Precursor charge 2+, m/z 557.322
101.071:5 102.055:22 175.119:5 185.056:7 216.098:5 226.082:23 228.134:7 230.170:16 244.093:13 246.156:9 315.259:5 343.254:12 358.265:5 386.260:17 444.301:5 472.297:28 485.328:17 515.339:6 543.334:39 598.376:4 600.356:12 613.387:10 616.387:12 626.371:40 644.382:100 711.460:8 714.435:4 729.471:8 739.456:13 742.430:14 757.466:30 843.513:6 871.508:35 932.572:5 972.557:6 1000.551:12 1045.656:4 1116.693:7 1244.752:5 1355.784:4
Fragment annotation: 175.12 y(1) +R | 246.16 y(2) +A | 644.38 y(5) +RLE | 757.47 y(6) +L | 1000.55 y(8) +DQ | 739.46 b(6) | 101.07 imm(Q) | 102.06 imm(E)
Match: LDQLRLEAR - very high, 99%
Modified residues: none
Molecular formula: C47H84N16O15
Theoretical neutral mass: 1112.6302 Da
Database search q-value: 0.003
Neutral mass: 1112.629 Da
Order not shown by the fragments: D2-Q3, R5-L6

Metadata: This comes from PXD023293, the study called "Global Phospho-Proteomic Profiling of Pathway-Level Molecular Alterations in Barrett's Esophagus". Sample from Homo sapiens. Experimental condition: material: esophageal biopsy; multiplexed: Barrett's esophagus, paired adjacent normal and non-Barrett's control biopsies. Digest: trypsin. Tandem mass spectra were obtained on Q Exactive HF-X. Fragments with a clear isotope pattern were recalculated as singly charged ions.